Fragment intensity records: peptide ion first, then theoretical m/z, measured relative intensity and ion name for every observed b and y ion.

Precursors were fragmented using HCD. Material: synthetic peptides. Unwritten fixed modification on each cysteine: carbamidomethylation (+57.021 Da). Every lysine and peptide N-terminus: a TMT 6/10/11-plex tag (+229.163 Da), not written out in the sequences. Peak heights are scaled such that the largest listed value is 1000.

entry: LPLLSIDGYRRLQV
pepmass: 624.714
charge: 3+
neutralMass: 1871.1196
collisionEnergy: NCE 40
peaks:
  - {x: 118.086, y: 30, annotation: "y1"}
  - {x: 343.254, y: 760, annotation: "b1"}
  - {x: 440.307, y: 80, annotation: "b2"}
  - {x: 446.262, y: 1000, annotation: "y7 2+"}
  - {x: 503.775, y: 50, annotation: "y8 2+"}
  - {x: 515.330, y: 100, annotation: "y4"}
  - {x: 553.391, y: 630, annotation: "b3"}
  - {x: 603.833, y: 20, annotation: "y10 2+"}
  - {x: 660.375, y: 40, annotation: "y11 2+"}
  - {x: 666.475, y: 230, annotation: "b4"}
  - {x: 679.406, y: 30, annotation: "b10 2+"}
  - {x: 716.917, y: 110, annotation: "y12 2+"}
  - {x: 753.507, y: 220, annotation: "b5"}
  - {x: 765.444, y: 420, annotation: "y13 2+"}
  - {x: 813.998, y: 40, annotation: "b12 2+"}
  - {x: 891.516, y: 120, annotation: "y7"}
  - {x: 981.618, y: 150, annotation: "b7"}

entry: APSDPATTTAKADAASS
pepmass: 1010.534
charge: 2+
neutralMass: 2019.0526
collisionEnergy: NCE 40
peaks:
  - {x: 301.207, y: 720, annotation: "b1"}
  - {x: 398.260, y: 30, annotation: "b2"}
  - {x: 485.292, y: 90, annotation: "b3"}
  - {x: 600.319, y: 1000, annotation: "b4"}
  - {x: 750.427, y: 50, annotation: "b11 2+"}
  - {x: 768.409, y: 30, annotation: "b6"}
  - {x: 785.946, y: 20, annotation: "b12 2+"}
  - {x: 843.459, y: 160, annotation: "b13 2+"}
  - {x: 869.457, y: 20, annotation: "b7"}
  - {x: 878.478, y: 80, annotation: "y7"}
  - {x: 878.978, y: 30, annotation: "b14 2+"}
  - {x: 949.515, y: 60, annotation: "y8"}
  - {x: 970.504, y: 20, annotation: "b8"}
  - {x: 1050.563, y: 40, annotation: "y9"}
  - {x: 1071.552, y: 20, annotation: "b9"}
  - {x: 1142.589, y: 20, annotation: "b10"}
  - {x: 1151.611, y: 40, annotation: "y10"}
  - {x: 1252.658, y: 30, annotation: "y11"}
  - {x: 1420.748, y: 80, annotation: "y13"}

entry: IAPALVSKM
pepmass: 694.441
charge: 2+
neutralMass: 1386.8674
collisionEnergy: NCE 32
peaks:
  - {x: 343.254, y: 510, annotation: "b1"}
  - {x: 414.291, y: 650, annotation: "b2"}
  - {x: 487.799, y: 20, annotation: "y7 2+"}
  - {x: 507.316, y: 60, annotation: "y2"}
  - {x: 523.318, y: 30, annotation: "y8 2+"}
  - {x: 582.381, y: 70, annotation: "b4"}
  - {x: 594.348, y: 250, annotation: "y3"}
  - {x: 619.915, y: 200, annotation: "b8 2+"}
  - {x: 693.417, y: 180, annotation: "y4"}
  - {x: 695.465, y: 150, annotation: "b5"}
  - {x: 794.534, y: 130, annotation: "b6"}
  - {x: 806.501, y: 100, annotation: "y5"}
  - {x: 877.538, y: 50, annotation: "y6"}
  - {x: 881.566, y: 40, annotation: "b7"}
  - {x: 974.591, y: 1000, annotation: "y7"}
  - {x: 1045.628, y: 580, annotation: "y8"}

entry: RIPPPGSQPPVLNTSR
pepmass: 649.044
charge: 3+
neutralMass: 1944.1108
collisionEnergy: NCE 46
peaks:
  - {x: 175.119, y: 490, annotation: "y1"}
  - {x: 193.639, y: 290, annotation: "b1 2+"}
  - {x: 250.181, y: 40, annotation: "b2 2+"}
  - {x: 262.151, y: 120, annotation: "y2"}
  - {x: 298.708, y: 360, annotation: "b3 2+"}
  - {x: 347.234, y: 700, annotation: "b4 2+"}
  - {x: 363.199, y: 100, annotation: "y3"}
  - {x: 386.271, y: 1000, annotation: "b1"}
  - {x: 393.727, y: 70, annotation: "y7 2+"}
  - {x: 395.760, y: 200, annotation: "b5 2+"}
  - {x: 424.271, y: 250, annotation: "b6 2+"}
  - {x: 442.253, y: 30, annotation: "y8 2+"}
  - {x: 467.787, y: 130, annotation: "b7 2+"}
  - {x: 477.242, y: 170, annotation: "y4"}
  - {x: 499.355, y: 190, annotation: "b2"}
  - {x: 531.817, y: 180, annotation: "b8 2+"}
  - {x: 590.326, y: 400, annotation: "y5"}
  - {x: 596.408, y: 20, annotation: "b3"}
  - {x: 675.362, y: 20, annotation: "y13 2+"}
  - {x: 678.404, y: 20, annotation: "b11 2+"}
  - {x: 689.394, y: 210, annotation: "y6"}
  - {x: 786.447, y: 680, annotation: "y7"}
  - {x: 842.491, y: 20, annotation: "b14 2+"}
  - {x: 847.535, y: 60, annotation: "b6"}
  - {x: 883.500, y: 440, annotation: "y8"}
  - {x: 934.567, y: 90, annotation: "b7"}
  - {x: 1011.558, y: 40, annotation: "y9"}
  - {x: 1062.626, y: 60, annotation: "b8"}
  - {x: 1098.590, y: 20, annotation: "y10"}
  - {x: 1155.612, y: 30, annotation: "y11"}
  - {x: 1252.664, y: 50, annotation: "y12"}

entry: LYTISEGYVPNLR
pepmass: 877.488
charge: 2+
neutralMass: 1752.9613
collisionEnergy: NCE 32
peaks:
  - {x: 175.119, y: 400, annotation: "y1"}
  - {x: 288.203, y: 80, annotation: "y2"}
  - {x: 343.254, y: 1000, annotation: "b1"}
  - {x: 402.246, y: 20, annotation: "y3"}
  - {x: 499.299, y: 550, annotation: "y4"}
  - {x: 506.318, y: 570, annotation: "b2"}
  - {x: 598.367, y: 120, annotation: "y5"}
  - {x: 607.365, y: 540, annotation: "b3"}
  - {x: 720.449, y: 380, annotation: "b4"}
  - {x: 761.430, y: 60, annotation: "y6"}
  - {x: 807.481, y: 210, annotation: "b5"}
  - {x: 818.452, y: 650, annotation: "y7"}
  - {x: 936.524, y: 270, annotation: "b6"}
  - {x: 947.495, y: 170, annotation: "y8"}
  - {x: 993.545, y: 330, annotation: "b7"}
  - {x: 1034.526, y: 620, annotation: "y9"}
  - {x: 1147.611, y: 320, annotation: "y10"}
  - {x: 1156.609, y: 530, annotation: "b8"}
  - {x: 1248.658, y: 530, annotation: "y11"}
  - {x: 1255.677, y: 560, annotation: "b9"}
  - {x: 1411.722, y: 800, annotation: "y12"}
  - {x: 1466.773, y: 30, annotation: "b11"}
  - {x: 1579.857, y: 80, annotation: "b12"}

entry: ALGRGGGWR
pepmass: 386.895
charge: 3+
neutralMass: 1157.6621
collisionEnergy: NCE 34
peaks:
  - {x: 175.119, y: 750, annotation: "y1"}
  - {x: 209.614, y: 60, annotation: "y3 2+"}
  - {x: 238.124, y: 90, annotation: "y4 2+"}
  - {x: 266.635, y: 40, annotation: "y5 2+"}
  - {x: 301.207, y: 630, annotation: "b1"}
  - {x: 314.211, y: 370, annotation: "b4 2+"}
  - {x: 342.721, y: 30, annotation: "b5 2+"}
  - {x: 344.686, y: 40, annotation: "y6 2+"}
  - {x: 361.198, y: 140, annotation: "y2"}
  - {x: 371.232, y: 50, annotation: "b6 2+"}
  - {x: 373.196, y: 110, annotation: "y7 2+"}
  - {x: 399.743, y: 430, annotation: "b7 2+"}
  - {x: 414.291, y: 430, annotation: "b2"}
  - {x: 418.220, y: 230, annotation: "y3"}
  - {x: 429.738, y: 260, annotation: "y8 2+"}
  - {x: 471.313, y: 410, annotation: "b3"}
  - {x: 475.241, y: 280, annotation: "y4"}
  - {x: 492.782, y: 490, annotation: "b8 2+"}
  - {x: 532.263, y: 1000, annotation: "y5"}

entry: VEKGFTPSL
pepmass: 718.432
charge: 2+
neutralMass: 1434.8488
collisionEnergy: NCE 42
peaks:
  - {x: 132.102, y: 50, annotation: "y1"}
  - {x: 219.134, y: 390, annotation: "y2"}
  - {x: 316.187, y: 730, annotation: "y3"}
  - {x: 329.239, y: 790, annotation: "b1"}
  - {x: 417.234, y: 80, annotation: "y4"}
  - {x: 436.784, y: 570, annotation: "b4 2+"}
  - {x: 458.281, y: 800, annotation: "b2"}
  - {x: 510.318, y: 1000, annotation: "b5 2+"}
  - {x: 560.842, y: 600, annotation: "b6 2+"}
  - {x: 609.368, y: 50, annotation: "b7 2+"}
  - {x: 652.884, y: 90, annotation: "b8 2+"}
  - {x: 815.539, y: 140, annotation: "b3"}
  - {x: 872.561, y: 230, annotation: "b4"}
  - {x: 978.582, y: 70, annotation: "y7"}
  - {x: 1019.629, y: 170, annotation: "b5"}
  - {x: 1107.625, y: 80, annotation: "y8"}
  - {x: 1120.677, y: 50, annotation: "b6"}

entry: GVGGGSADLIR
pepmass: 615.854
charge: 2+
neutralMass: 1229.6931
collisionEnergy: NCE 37
peaks:
  - {x: 175.119, y: 500, annotation: "y1"}
  - {x: 287.192, y: 170, annotation: "b1"}
  - {x: 288.203, y: 50, annotation: "y2"}
  - {x: 386.260, y: 130, annotation: "b2"}
  - {x: 401.287, y: 650, annotation: "y3"}
  - {x: 443.282, y: 50, annotation: "b3"}
  - {x: 500.303, y: 50, annotation: "b4"}
  - {x: 516.314, y: 30, annotation: "y4"}
  - {x: 557.324, y: 70, annotation: "b5"}
  - {x: 587.351, y: 10, annotation: "y5"}
  - {x: 644.357, y: 120, annotation: "b6"}
  - {x: 715.394, y: 80, annotation: "b7"}
  - {x: 731.405, y: 20, annotation: "y7"}
  - {x: 788.426, y: 50, annotation: "y8"}
  - {x: 830.421, y: 1000, annotation: "b8"}
  - {x: 845.448, y: 200, annotation: "y9"}
  - {x: 943.505, y: 300, annotation: "b9"}
  - {x: 944.516, y: 150, annotation: "y10"}
  - {x: 1056.589, y: 120, annotation: "b10"}

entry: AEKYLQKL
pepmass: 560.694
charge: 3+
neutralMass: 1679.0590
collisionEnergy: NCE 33
peaks:
  - {x: 394.258, y: 500, annotation: "b3 2+"}
  - {x: 475.789, y: 500, annotation: "b4 2+"}
  - {x: 489.360, y: 500, annotation: "y2"}
  - {x: 532.331, y: 1000, annotation: "b5 2+"}
  - {x: 596.361, y: 1000, annotation: "b6 2+"}
  - {x: 617.418, y: 1000, annotation: "y3"}
  - {x: 625.915, y: 500, annotation: "y6 2+"}
  - {x: 690.437, y: 500, annotation: "y7 2+"}

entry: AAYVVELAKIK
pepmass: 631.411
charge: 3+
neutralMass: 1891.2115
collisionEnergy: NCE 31
peaks:
  - {x: 301.207, y: 370, annotation: "b1"}
  - {x: 372.244, y: 390, annotation: "b2"}
  - {x: 376.276, y: 950, annotation: "y1"}
  - {x: 423.812, y: 270, annotation: "y3 2+"}
  - {x: 459.331, y: 400, annotation: "y4 2+"}
  - {x: 489.360, y: 430, annotation: "y2"}
  - {x: 515.873, y: 1000, annotation: "y5 2+"}
  - {x: 535.308, y: 420, annotation: "b3"}
  - {x: 580.394, y: 310, annotation: "y6 2+"}
  - {x: 629.929, y: 530, annotation: "y7 2+"}
  - {x: 634.376, y: 450, annotation: "b4"}
  - {x: 679.463, y: 490, annotation: "y8 2+"}
  - {x: 702.437, y: 780, annotation: "b9 2+"}
  - {x: 733.445, y: 250, annotation: "b5"}
  - {x: 758.979, y: 620, annotation: "b10 2+"}
  - {x: 760.994, y: 540, annotation: "y9 2+"}
  - {x: 796.513, y: 760, annotation: "y10 2+"}
  - {x: 846.618, y: 210, annotation: "y3"}
  - {x: 862.487, y: 660, annotation: "b6"}
  - {x: 917.655, y: 280, annotation: "y4"}
  - {x: 975.571, y: 200, annotation: "b7"}
  - {x: 1030.739, y: 120, annotation: "y5"}
  - {x: 1046.608, y: 110, annotation: "b8"}